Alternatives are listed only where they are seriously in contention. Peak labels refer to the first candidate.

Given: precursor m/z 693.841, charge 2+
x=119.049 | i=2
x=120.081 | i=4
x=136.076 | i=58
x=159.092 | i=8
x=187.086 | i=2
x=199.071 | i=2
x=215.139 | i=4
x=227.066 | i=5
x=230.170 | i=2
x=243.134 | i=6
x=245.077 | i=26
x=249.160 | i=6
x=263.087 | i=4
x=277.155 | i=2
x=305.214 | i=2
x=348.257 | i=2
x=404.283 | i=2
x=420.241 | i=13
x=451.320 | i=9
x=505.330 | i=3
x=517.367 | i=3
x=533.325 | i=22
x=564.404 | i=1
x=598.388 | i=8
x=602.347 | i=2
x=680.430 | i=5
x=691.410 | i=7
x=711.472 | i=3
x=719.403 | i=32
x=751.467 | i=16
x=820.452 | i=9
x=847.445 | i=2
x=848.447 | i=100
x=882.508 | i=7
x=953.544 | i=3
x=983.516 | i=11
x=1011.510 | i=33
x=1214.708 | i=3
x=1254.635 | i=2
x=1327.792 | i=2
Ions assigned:
y2+: 263.087
b1+: 420.241
b2+: 533.325
b3+: 719.403
b4+: 848.447
b5+: 1011.510
y2-H2O+: 245.077
a2+: 505.330
a3+: 691.410
a4+: 820.452
a5+: 983.516
internal-IE-CO: 215.139
internal-IE: 243.134
internal-YI-CO: 249.160
internal-YI: 277.155
imm Y: 136.076
imm W: 159.092
intact tag: 305.214
Best match: [+304.2071]-DLWEYIED, secure
Modified residues: a TMTpro tag on the N-terminus | Calculated monoisotopic mass: 1385.6676 Da | Matched intensity: 80% | Bonds covered: 6 of 7 | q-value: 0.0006 | Neutral mass: 1385.667 Da
Likely interfering peptide: [+304.2071]-VIYAMAEDGLLFK[+304.2071], charge 3, m/z 693.40; its peaks: y1+ 451.320, b2+ 517.367, y2+ 598.388, b3+ 680.430, y3+ 711.472, b4+ 751.467, b5+ 882.508, b6+ 953.544, b9+ 1254.635

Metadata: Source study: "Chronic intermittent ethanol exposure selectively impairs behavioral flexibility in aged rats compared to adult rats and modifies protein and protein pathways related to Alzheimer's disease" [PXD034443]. Biological source: Rattus norvegicus. The sample: material: hippocampus; time: aged (70 weeks old at start); tmt mix: ethanol gavage and water gavage rats; fraction: 12. Digestion of the proteins employed trypsin. The mass spectrometer used for acquisition was Q Exactive HF.